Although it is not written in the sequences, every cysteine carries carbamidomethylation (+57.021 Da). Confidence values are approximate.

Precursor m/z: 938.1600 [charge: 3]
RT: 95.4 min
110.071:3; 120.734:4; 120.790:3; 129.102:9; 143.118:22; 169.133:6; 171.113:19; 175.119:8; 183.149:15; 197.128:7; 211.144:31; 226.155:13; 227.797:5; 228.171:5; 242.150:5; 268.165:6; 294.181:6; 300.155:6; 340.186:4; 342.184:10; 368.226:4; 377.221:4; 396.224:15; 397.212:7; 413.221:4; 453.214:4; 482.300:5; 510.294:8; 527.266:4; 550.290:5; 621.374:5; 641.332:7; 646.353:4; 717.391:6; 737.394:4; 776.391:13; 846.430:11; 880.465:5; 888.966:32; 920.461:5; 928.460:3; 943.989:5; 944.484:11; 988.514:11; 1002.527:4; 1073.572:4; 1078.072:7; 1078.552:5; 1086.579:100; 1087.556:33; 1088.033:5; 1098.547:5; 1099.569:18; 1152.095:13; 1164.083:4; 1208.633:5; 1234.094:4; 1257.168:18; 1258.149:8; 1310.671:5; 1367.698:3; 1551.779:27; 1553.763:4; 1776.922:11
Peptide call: AVEPLMPVAQPKPSGPNPGVEATLQER [secure]
Chemical formula: C123H202N34O39S | Precursor mass error: -0.3 ppm | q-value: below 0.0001 | Measured neutral mass: 2811.458 Da
Matched peaks:
ion	m/z
y1 +R	175.119
y5	646.353
y6 +A	717.391
y7 +E	846.430
y9 +GV	1002.527
y10 +P	1099.569
y10(2+)	550.290
y12 +PN	1310.671
y13 +G	1367.698
y15 +PS	1551.779
y15(2+)	776.391
y17 +PK	1776.922
y17(2+)	888.966
y19(2+) +AQ	988.514
y21(2+) +PV	1086.579
y22(2+) +M	1152.095
y23(2+) +L	1208.633
y24(2+) +P	1257.168
b2 +AV	171.113
b3 +E	300.155
b4 +P	397.212
b5 +L	510.294
b6 +M	641.332
y18-18(2+)	943.989
y18-17(2+)	944.484
y21-17(2+)	1078.072
a2	143.118
a5	482.300
internal-PV-28	169.133
internal-PL-28	183.149
internal-PV	197.128
internal-PL	211.144
internal-PK	226.155
internal-LQ	242.150
internal-PVA	268.165
internal-EPL	340.186
internal-PLM	342.184
internal-PVAQ	396.224
internal-PVAQPK	621.374

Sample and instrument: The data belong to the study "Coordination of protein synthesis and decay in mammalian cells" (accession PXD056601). Species sampled: Mus musculus. FASP digestion (TCEP reduction, iodoacetamide alkylation, trypsin/LysC), C18 StageTip desalting; nanoLC on 50 cm C18 column, 150 min gradient, Orbitrap Exploris 480, data-dependent HCD acquisition, label-free quantification. The proteins had been digested by trypsin. Setup: Orbitrap Exploris 480, HCD.